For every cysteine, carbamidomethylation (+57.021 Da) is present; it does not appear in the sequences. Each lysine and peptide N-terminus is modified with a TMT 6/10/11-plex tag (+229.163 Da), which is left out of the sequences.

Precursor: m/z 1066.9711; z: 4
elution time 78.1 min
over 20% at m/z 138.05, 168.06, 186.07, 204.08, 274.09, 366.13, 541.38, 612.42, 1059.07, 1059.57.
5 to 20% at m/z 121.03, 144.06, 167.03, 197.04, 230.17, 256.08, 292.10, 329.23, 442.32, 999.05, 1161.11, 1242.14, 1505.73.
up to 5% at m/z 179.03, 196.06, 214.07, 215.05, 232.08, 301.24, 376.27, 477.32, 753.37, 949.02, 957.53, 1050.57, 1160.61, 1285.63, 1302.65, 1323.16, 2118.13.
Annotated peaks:
m/z 376.27: y1 +K
m/z 477.32: y2 +T
m/z 1302.65: y10
m/z 329.23: b1 +V
m/z 442.32: b2 +L
m/z 541.38: b3 +V
m/z 612.42: b4 +A
m/z 1285.63: y10-17
m/z 301.24: a1
m/z 138.05: oxonium HexNAc fragment
m/z 144.06: oxonium HexNAc fragment
m/z 168.06: oxonium HexNAc-2H2O
m/z 186.07: oxonium HexNAc-H2O
m/z 204.08: oxonium HexNAc
m/z 366.13: oxonium HexHexNAc
m/z 957.53: Y0^2+
m/z 1059.07: Y1^2+
m/z 1160.61: Y2^2+
m/z 230.17: tag ion
m/z 1059.57: Y1^2+ 13C
m/z 1161.11: Y2^2+ 13C
Peptide call: VLVAPPSEEAN[Glycan:HexNAc2Hex12]TTK (90%)
Modified residues: an N-glycan of composition HexNAc2Hex12 on N11; Molecular formula: C167[13C]8H292N20[15N]2O97; Precursor mass error: -5.8 ppm; Intensity explained: 74%; From protein: Excitatory amino acid transporter 2 (Slc1a2, P43006); Protein's organism: Mus musculus

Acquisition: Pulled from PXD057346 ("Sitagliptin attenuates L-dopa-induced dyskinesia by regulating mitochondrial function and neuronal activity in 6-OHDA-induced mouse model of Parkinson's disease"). The sample derives from Mus musculus. Digestion was done with trypsin. Which instrument and fragmentation? Orbitrap Exploris 240 and HCD.